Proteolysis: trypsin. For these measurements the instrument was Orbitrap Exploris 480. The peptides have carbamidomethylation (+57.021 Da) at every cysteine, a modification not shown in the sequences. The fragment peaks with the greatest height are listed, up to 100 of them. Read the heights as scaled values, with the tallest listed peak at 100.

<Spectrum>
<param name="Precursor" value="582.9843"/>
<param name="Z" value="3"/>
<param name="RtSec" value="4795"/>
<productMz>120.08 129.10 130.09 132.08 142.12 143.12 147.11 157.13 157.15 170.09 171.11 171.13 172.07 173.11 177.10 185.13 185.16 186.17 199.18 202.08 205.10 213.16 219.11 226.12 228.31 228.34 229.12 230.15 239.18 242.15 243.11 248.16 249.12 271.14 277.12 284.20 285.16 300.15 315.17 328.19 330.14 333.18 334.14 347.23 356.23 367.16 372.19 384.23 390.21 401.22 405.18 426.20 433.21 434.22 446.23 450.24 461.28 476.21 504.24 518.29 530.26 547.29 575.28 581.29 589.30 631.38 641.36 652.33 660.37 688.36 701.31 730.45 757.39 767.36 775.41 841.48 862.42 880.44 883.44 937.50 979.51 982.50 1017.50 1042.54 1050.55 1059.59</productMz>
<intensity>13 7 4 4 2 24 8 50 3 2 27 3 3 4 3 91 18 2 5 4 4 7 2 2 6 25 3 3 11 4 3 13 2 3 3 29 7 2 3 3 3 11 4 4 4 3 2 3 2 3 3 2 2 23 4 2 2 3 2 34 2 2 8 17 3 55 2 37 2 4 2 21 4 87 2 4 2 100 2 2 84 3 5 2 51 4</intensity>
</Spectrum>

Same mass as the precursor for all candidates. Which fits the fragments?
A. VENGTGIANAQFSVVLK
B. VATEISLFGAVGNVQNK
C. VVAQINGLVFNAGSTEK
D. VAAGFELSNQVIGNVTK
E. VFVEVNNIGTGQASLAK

Answer: D
Tally of matched b and y ions: 2 for A, 2 for B, 1 for C, 15 for D and 3 for E.

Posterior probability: 0.99
Peak annotations: imm. F 120.08 | y1-H2O+ 129.10 | y1-NH3+ 130.09 | a2+ 143.12 | y1+ 147.11 | b2+ 171.11 | y2-H2O+ 230.15 | b3+ 242.15 | y2+ 248.16 | GNV internal 271.14 | IGN internal 285.16 | LSN internal 315.17 | SNQ internal 330.14 | GFE internal 334.14 | y3+ 347.23 | GNVT internal 372.19 | FEL internal 390.21 | AGFE internal 405.18 | b5+ 446.23 | y4+ 461.28 | y5+ 518.29 | a6+ 547.29 | b6+ 575.28 | y6+ 631.38 | a7+ 660.37 | b7+ 688.36 | y7+ 730.45 | b8-H2O+ 757.39 | b8+ 775.41 | y8-NH3+ 841.48 | b10+ 1017.50 | y10-NH3+ 1042.54 | y10+ 1059.59
Looks chimeric with: IAVLDAFTGEK/2 at m/z 582.32, with b2+ 185.13 | b3+ 284.20 | y3+ 333.18 | y4+ 434.22 | y5+ 581.29 | y6+ 652.33 | y7+ 767.36 | y8+ 880.44 | y9+ 979.51 | y10+ 1050.55